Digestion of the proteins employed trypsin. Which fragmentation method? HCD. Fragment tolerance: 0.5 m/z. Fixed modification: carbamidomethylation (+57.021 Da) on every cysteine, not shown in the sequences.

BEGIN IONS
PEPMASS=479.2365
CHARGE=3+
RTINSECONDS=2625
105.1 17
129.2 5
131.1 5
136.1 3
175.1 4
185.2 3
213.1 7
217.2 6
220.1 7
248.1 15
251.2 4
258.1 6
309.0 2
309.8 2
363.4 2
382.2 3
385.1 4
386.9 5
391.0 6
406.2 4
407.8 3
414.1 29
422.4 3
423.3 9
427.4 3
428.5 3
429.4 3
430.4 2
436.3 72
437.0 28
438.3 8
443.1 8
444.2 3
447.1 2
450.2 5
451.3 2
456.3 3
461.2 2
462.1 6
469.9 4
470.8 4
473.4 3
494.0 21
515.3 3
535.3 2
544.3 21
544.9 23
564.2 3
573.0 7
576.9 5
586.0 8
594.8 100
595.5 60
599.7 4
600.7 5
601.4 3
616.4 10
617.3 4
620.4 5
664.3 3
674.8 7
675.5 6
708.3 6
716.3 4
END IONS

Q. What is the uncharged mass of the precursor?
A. The value is 1434.688 Da, the product of (m/z − 1.00728) and 3.

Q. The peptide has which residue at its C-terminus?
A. Arginine [R].

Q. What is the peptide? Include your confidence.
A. SCTTDVRPISGSR, firm

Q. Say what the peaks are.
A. 175.1 = y1 | 406.2 = y4 | 616.4 = y6 | 436.3 = y8^2+ | 494.0 = y9^2+ | 544.3 = y10^2+ | 594.8 = y11^2+ | 248.1 = b2 | 664.3 = b6 | 586.0 = y11-H2O^2+ | 220.1 = a2 | 617.3 = y6 13C

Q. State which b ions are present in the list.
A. b2 and b6.